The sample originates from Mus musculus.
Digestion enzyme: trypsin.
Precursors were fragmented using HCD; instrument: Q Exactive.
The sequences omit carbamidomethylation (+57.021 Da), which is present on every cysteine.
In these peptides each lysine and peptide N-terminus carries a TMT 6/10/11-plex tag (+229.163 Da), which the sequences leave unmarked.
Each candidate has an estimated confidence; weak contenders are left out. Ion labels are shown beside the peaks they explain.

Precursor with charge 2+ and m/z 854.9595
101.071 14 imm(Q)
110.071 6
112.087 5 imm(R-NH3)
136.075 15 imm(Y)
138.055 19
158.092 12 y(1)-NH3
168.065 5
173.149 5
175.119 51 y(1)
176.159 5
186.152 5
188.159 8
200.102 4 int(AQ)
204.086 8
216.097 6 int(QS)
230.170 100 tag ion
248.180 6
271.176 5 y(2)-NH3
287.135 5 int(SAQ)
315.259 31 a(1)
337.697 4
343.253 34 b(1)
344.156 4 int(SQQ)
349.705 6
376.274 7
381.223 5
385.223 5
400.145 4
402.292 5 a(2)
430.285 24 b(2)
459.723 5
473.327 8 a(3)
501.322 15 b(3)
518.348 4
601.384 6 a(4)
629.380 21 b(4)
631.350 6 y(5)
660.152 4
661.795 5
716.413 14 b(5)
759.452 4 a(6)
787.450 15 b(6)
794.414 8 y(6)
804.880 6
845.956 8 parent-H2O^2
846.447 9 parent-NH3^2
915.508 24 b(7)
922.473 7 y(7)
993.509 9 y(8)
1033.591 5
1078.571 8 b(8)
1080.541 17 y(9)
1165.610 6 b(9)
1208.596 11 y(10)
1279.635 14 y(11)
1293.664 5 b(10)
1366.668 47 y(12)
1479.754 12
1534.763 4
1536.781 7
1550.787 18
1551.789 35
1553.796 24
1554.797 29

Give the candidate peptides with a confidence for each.
LSAQSAQYSQQLR (99%)

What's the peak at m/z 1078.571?
The identity of the m/z 1078.571 peak is b(8): the first 8 residues (LSAQSAQY), charge 1+.

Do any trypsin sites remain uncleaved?
Missed sites: 0.

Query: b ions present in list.
b1, b2, b3, b4, b5, b6, b7, b8, b9 and b10.

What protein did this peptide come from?
F-BAR and double SH3 domains protein 1 (Fchsd1, Q6PFY1), residues 191 to 203.